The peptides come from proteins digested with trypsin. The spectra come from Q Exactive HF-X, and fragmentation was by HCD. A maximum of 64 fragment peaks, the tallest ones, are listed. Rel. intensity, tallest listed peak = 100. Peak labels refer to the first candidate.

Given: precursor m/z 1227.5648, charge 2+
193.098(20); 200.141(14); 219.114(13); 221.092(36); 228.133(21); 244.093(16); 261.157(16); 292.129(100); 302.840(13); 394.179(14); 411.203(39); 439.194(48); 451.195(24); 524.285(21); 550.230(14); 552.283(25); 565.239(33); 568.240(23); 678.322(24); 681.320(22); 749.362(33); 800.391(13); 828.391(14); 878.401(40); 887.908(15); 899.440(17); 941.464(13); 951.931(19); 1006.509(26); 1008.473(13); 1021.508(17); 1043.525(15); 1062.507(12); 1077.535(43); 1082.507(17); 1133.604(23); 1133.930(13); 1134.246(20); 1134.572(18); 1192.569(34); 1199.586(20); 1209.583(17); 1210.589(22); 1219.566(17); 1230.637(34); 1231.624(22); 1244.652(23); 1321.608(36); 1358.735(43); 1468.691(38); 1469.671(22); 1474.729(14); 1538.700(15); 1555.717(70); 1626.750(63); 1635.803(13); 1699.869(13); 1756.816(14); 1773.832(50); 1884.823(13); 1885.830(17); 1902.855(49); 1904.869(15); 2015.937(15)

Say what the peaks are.
y2 +NK 261.157, y4 +SC 451.195, y5 +N 565.239, y6 +L 678.322, y7 +A 749.362, y8 +E 878.401, y9 +K 1006.509, y10 +A 1077.535, y11 +D 1192.569, y12 +E 1321.608, y13 +F 1468.691, y14 +S 1555.717, y15 +A 1626.750, y16 +F 1773.832, y17 +E 1902.855, y17^2 951.931, y18 +I 2015.937, y18^2 1008.473, b2 +GY 221.092, b3 +A 292.129, b4 +F 439.194, b5 +I 552.283, b6 +E 681.320, b7 +F 828.391, b8 +A 899.440, y14-17 1538.700, y16-17 1756.816, y17-18 1884.823, y17-17 1885.830, a2 193.098, a4 411.203, a5 524.285, int AK 200.141, int AF 219.114, int LN 228.133

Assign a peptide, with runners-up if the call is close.
GYAFIEFASFEDAKEALNSCNK (firm, 99%)